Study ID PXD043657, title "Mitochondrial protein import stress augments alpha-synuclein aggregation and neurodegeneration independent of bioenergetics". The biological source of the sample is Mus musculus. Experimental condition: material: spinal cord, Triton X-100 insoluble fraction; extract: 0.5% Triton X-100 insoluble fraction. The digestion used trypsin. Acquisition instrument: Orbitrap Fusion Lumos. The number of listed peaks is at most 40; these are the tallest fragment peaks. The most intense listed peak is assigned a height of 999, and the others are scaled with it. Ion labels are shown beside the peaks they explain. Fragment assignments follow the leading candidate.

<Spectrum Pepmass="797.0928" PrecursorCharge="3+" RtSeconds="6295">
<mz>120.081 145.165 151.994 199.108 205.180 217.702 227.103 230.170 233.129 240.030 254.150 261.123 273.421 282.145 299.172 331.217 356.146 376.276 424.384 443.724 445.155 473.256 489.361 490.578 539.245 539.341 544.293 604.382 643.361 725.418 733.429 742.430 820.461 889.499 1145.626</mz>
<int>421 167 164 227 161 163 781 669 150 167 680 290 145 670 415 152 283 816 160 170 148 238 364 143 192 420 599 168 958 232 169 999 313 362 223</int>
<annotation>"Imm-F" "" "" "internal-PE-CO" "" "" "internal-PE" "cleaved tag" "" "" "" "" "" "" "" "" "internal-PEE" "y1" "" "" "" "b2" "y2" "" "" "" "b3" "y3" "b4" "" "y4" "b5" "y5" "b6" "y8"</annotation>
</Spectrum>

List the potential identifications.
(+229.16)-NEAVVFPEEPEVSEDLK(+229.16)
Reliability: 0.99